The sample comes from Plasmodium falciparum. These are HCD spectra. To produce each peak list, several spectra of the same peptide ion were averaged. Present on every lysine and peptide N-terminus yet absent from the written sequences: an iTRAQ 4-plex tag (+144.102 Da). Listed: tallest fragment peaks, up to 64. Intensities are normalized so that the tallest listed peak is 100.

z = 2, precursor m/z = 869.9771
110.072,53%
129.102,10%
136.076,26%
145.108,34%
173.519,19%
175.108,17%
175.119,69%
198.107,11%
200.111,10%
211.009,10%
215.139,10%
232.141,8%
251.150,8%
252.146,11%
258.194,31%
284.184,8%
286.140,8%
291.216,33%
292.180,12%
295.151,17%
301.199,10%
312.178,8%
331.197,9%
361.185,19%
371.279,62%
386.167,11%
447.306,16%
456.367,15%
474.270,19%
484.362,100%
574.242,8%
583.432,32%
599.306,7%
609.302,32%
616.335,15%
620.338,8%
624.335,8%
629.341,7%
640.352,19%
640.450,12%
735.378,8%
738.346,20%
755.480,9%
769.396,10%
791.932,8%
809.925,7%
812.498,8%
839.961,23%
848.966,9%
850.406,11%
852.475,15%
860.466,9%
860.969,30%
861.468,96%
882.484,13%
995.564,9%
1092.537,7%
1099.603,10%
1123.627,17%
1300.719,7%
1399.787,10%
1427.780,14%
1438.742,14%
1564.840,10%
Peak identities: 110.07 = immonium H | 145.11 = cleaved tag | 175.12 = y1 | 295.15 = y2-NH3 | 312.18 = y2 | 599.31 = b3-NH3 | 616.34 = b3 | 620.34 = b9-H2O 2+ | 629.34 = b9 2+ | 640.35 = y6 | 769.40 = y7 | 860.97 = precursor-H2O 2+ | 861.47 = precursor-NH3 2+ | 882.48 = y8 | 995.56 = y9 | 1099.60 = b7 | 1123.63 = y10 | 1399.79 = a11 | 1427.78 = b11 | 1438.74 = y12 | 1564.84 = b12
Putative peptide: RWEQLLEASAVHR
Est. probability: 99%
Competing matches: nothing close
Molecular formula: C74[13C]3H123N24[15N]O21; Intensity explained: 39%; Cleavages seen: 9 of 12; Residues the ladder does not order: W2-E3, A8-S9, A10-V11